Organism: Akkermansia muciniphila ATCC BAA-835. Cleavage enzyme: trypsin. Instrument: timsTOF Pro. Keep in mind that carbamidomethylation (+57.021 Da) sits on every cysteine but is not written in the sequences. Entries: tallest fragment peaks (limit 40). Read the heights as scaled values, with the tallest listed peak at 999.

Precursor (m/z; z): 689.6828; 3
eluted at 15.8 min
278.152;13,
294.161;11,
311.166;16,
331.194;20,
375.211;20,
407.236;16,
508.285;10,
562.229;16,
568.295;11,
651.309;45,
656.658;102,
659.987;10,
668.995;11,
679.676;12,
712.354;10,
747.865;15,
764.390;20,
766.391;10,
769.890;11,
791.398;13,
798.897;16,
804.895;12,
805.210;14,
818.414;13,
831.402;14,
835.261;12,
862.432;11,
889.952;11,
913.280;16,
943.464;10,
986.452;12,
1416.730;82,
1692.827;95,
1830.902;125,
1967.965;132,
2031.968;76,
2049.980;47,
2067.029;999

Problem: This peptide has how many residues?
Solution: Peptide length = 18 residues.

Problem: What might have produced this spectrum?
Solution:
#1 VHGLEDIPFREEAAQPMK, probability 99%

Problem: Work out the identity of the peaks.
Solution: y2 at 278.152; y3 at 375.211; y12 at 1416.730; y13++ at 766.391; y16 at 1830.902; y17 at 1967.965; y17+++ at 656.658; b3 at 294.161; b4 at 407.236; b6 at 651.309; b7 at 764.390; b15 at 1692.827; precursor at 2067.029